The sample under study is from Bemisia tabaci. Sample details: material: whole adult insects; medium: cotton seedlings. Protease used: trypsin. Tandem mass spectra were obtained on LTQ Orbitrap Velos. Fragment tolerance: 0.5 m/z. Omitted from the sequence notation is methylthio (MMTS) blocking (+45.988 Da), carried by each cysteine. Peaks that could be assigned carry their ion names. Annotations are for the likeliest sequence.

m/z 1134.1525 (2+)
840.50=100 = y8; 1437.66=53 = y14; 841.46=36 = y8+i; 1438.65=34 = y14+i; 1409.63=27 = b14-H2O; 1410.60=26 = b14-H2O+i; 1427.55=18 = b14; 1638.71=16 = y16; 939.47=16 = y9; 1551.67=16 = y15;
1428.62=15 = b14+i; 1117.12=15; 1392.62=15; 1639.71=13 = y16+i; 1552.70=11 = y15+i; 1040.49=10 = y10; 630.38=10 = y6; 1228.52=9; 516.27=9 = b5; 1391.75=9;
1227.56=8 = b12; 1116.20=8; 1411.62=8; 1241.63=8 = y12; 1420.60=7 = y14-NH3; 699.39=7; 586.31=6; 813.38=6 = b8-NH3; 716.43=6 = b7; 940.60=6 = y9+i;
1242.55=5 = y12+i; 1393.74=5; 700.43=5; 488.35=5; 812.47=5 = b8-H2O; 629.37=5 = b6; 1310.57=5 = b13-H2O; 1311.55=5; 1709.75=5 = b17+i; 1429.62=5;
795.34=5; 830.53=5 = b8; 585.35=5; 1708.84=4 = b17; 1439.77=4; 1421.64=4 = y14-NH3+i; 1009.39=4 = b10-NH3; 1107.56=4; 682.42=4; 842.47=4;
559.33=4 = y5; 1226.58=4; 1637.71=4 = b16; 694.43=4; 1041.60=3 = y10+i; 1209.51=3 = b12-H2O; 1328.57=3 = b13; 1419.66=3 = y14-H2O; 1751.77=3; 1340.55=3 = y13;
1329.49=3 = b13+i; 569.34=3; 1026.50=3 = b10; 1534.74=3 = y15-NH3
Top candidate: AFIAIISNPVNSTVPIAAEVLK
Confidence: almost certain, 99%
Elemental formula: C105H175N25O30 | Calculated monoisotopic mass: 2266.2937 Da | Precursor error: -1.4 ppm | Share of listed intensity explained: 79% | Cleavages seen: 11 of 21 | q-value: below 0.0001 | Protein: Malate dehydrogenase (BEMITA_LOCUS7551, A0A7S5HG64) | Species: Bemisia tabaci